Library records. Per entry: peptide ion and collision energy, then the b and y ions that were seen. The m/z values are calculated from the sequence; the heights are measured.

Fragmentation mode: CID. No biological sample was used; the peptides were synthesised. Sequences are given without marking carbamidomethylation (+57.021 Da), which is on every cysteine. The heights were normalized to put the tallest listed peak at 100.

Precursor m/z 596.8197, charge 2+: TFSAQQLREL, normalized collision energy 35
[249.123,8] "b2"|[261.145,2] "y2"|[336.155,2] "b3"|[393.727,1] "y6++"|[407.193,2] "b4"
[417.246,16] "y3"|[466.751,4] "b8++"|[472.762,5] "y8++"|[530.330,19] "y4"|[531.272,100] "b9++"
[535.251,3] "b5"|[546.296,2] "y9++"|[658.388,9] "y5"|[663.310,4] "b6"|[776.394,7] "b7"
[786.447,8] "y6"|[857.484,7] "y7"|[932.495,14] "b8"|[944.516,30] "y8"|[1061.537,3] "b9"

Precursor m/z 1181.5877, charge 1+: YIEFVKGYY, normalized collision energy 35
[406.197,4] "b3"|[530.261,20] "y4"|[553.266,11] "b4"|[629.329,5] "y5"|[652.334,21] "b5"
[776.398,6] "y6"|[780.429,6] "b6"|[837.451,23] "b7"|[905.440,5] "y7"|[1000.514,100] "b8"
[1018.524,2] "y8"

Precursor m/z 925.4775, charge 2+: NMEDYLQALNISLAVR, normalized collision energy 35
[274.187,3] "y2"|[345.224,26] "y3"|[375.133,3] "b3"|[458.309,39] "y4"|[490.160,7] "b4"
[545.341,96] "y5"|[653.224,15] "b5"|[658.425,28] "y6"|[680.901,19] "y12++"|[738.414,3] "y13++"
[766.308,29] "b6"|[772.468,100] "y7"|[802.936,6] "y14++"|[868.456,4] "y15++"|[885.552,67] "y8"
[894.366,32] "b7"|[956.589,77] "y9"|[965.403,30] "b8"|[1078.487,46] "b9"|[1084.647,76] "y10"
[1192.530,15] "b10"|[1197.731,32] "y11"|[1305.614,68] "b11"|[1360.795,10] "y12"|[1392.646,36] "b12"
[1475.822,10] "y13"|[1505.730,17] "b13"|[1576.768,10] "b14"|[1604.864,4] "y14"|[1675.836,25] "b15"

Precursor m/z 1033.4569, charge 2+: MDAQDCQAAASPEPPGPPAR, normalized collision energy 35
[440.262,3] "y4"|[446.170,2] "b4"|[561.197,6] "b5"|[573.799,3] "y12++"|[594.336,5] "y6"
[673.347,5] "y14++"|[691.389,85] "y7"|[721.228,4] "b6"|[820.431,1] "y8"|[849.287,7] "b7"
[874.905,3] "y17++"|[910.423,13] "y18++"|[917.484,81] "y9"|[920.324,13] "b8"|[967.937,5] "y19++"
[991.361,16] "b9"|[1004.516,100] "y10"|[1062.398,33] "b10"|[1075.553,35] "y11"|[1146.590,26] "y12"
[1149.430,33] "b11"|[1217.627,18] "y13"|[1246.483,3] "b12"|[1345.686,5] "y14"|[1375.525,37] "b13"
[1472.578,3] "b14"|[1505.717,7] "y15"|[1569.631,1] "b15"|[1620.744,5] "y16"|[1626.652,3] "b16"
[1891.795,2] "b19"

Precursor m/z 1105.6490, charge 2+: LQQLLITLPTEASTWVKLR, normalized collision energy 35
[370.208,1] "b3"|[483.293,2] "b4"|[596.377,5] "b5"|[701.446,1] "y5"|[709.461,4] "b6"
[802.493,2] "y6"|[810.508,6] "b7"|[864.506,2] "y15++"|[889.525,4] "y7"|[921.048,3] "y16++"
[923.592,7] "b8"|[960.562,5] "y8"|[962.051,3] "b17++"|[985.078,6] "y17++"|[1049.107,1] "y18++"
[1089.605,3] "y9"|[1190.653,2] "y10"|[1287.706,100] "y11"|[1400.790,18] "y12"|[1501.837,37] "y13"
[1614.921,17] "y14"|[1728.005,4] "y15"

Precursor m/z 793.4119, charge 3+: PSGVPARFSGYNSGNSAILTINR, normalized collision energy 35
[242.114,2] "b3"|[289.162,2] "y2"|[341.182,13] "b4"|[402.246,5] "y3"|[503.294,20] "y4"
[560.283,2] "b11++"|[616.378,34] "y5"|[617.304,16] "b12++"|[660.820,7] "b13++"|[665.373,2] "b7"
[689.331,3] "b14++"|[711.870,3] "y13++"|[729.462,27] "y6"|[740.381,1] "y14++"|[746.352,11] "b15++"
[783.897,2] "y15++"|[800.499,12] "y7"|[812.441,3] "b8"|[825.387,12] "b17++"|[881.929,20] "b18++"
[887.531,11] "y8"|[899.473,2] "b9"|[935.482,1] "y17++"|[938.471,13] "b19++"|[988.995,6] "b20++"
[1001.574,6] "y9"|[1019.527,100] "y19++"|[1045.537,2] "b21++"|[1058.595,8] "y10"|[1069.061,3] "y20++"
[1097.572,14] "y21++"|[1102.558,2] "b22++"|[1119.558,3] "b11"|[1141.088,10] "y22++"|[1145.627,6] "y11"
[1233.601,3] "b12"|[1259.670,1] "y12"|[1377.655,2] "b14"

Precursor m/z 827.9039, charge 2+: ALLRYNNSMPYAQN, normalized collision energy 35
[261.119,4] "y2"|[332.156,7] "y3"|[466.751,1] "b8++"|[532.271,2] "b9++"|[580.798,2] "b10++"
[592.273,71] "y5"|[662.329,9] "b11++"|[679.301,3] "y11++"|[697.848,26] "b12++"|[723.313,1] "y6"
[731.420,2] "b6"|[735.843,4] "y12++"|[761.877,100] "b13++"|[792.385,5] "y13++"|[810.345,34] "y7"
[1063.535,89] "b9"|[1160.588,1] "b10"|[1323.651,16] "b11"|[1394.688,20] "b12"

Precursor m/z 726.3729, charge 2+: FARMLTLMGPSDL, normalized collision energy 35
[219.113,18] "b2"|[375.214,62] "b3"|[482.759,6] "b8++"|[488.235,6] "y5"|[506.254,4] "b4"
[511.270,3] "b9++"|[559.796,3] "b10++"|[603.312,15] "b11++"|[617.320,100] "y11++"|[619.338,31] "b5"
[652.839,24] "y12++"|[660.826,86] "b12++"|[732.360,6] "y7"|[833.470,3] "b7"|[946.491,3] "y9"
[964.511,1] "b8"|[1077.532,31] "y10"|[1233.633,89] "y11"|[1320.644,4] "b12"